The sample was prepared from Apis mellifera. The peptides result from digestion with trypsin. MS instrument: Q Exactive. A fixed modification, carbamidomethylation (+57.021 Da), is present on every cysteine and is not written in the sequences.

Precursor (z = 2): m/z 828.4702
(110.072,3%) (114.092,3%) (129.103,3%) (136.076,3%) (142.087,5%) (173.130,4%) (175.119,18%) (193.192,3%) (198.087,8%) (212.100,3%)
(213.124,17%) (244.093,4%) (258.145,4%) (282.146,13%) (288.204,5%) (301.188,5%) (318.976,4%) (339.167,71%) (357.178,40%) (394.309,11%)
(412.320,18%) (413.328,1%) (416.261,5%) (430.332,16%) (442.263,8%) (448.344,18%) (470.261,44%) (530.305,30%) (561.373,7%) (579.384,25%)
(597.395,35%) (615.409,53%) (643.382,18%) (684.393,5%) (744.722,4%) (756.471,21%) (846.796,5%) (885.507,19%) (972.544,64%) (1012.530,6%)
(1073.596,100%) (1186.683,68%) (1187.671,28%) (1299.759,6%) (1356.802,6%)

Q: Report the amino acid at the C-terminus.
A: That is arginine (R).

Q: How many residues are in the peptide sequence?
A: The peptide has 15 residues.

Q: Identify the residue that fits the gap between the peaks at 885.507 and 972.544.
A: Delta = 87.037; match: serine (S) (residue mass 87.032).

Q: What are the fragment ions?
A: [(175.119, "y1+"), (288.204, "y2+"), (416.261, "y3+"), (530.305, "y4+"), (643.382, "y5+"), (756.471, "y6+"), (885.507, "y7+"), (972.544, "y8+"), (1073.596, "y9+"), (1186.683, "y10+"), (1299.759, "y11+"), (1356.802, "y12+"), (142.087, "b1+"), (213.124, "b2+"), (357.178, "b4+"), (470.261, "b5+"), (684.393, "b7+"), (282.146, "b3-H2O+"), (339.167, "b4-H2O+"), (114.092, "a1+"), (442.263, "a5+"), (258.145, "int SGI")]

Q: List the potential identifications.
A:
1) [+42.0106]-VASGILTSEILNQLR - secure